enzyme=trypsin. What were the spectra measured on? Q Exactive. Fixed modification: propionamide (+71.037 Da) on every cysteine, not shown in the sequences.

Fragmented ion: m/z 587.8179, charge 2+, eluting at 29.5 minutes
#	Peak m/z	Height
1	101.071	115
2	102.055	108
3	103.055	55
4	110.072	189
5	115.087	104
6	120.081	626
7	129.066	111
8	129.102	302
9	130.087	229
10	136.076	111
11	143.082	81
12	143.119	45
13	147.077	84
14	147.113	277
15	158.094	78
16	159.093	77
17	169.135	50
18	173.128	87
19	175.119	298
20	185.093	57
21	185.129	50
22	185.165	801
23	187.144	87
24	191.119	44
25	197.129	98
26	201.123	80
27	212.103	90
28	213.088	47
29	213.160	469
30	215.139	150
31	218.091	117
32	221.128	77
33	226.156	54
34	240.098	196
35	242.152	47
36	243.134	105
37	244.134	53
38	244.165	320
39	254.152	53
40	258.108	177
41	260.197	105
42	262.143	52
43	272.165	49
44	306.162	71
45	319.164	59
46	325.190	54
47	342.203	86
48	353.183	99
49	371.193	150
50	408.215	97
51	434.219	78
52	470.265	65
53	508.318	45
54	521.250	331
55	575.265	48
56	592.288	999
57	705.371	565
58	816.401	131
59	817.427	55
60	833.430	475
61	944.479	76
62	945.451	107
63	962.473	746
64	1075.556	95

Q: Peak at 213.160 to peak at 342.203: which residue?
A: A difference of 129.043 is observed; it matches glutamate (E), residue mass 129.043.

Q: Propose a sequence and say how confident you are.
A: VLEQIASQMR (prob. 99%)

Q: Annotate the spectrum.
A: 175.119 -> y1; 306.162 -> y2; 434.219 -> y3; 521.250 -> y4; 592.288 -> y5; 705.371 -> y6; 833.430 -> y7; 962.473 -> y8; 1075.556 -> y9; 213.160 -> b2; 342.203 -> b3; 470.265 -> b4; 158.094 -> y1-NH3; 575.265 -> y5-NH3; 816.401 -> y7-NH3; 408.215 -> y7-H2O(2+); 945.451 -> y8-NH3; 185.165 -> a2; 185.129 -> int IA; 215.139 -> int LE-CO; 240.098 -> int EQ-H2O; 242.152 -> int QI; 243.134 -> int LE; 258.108 -> int EQ; 353.183 -> int LEQ-H2O; 371.193 -> int LEQ; 101.071 -> imm Q; 102.055 -> imm E

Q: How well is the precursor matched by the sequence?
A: Taking 587.8161 as the calculated m/z, the error equals +3.1 ppm.

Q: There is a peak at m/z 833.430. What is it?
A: The m/z 833.430 peak is y7, meaning the last 7 residues (QIASQMR), charge 1+.

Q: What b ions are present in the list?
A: b2, b3 and b4.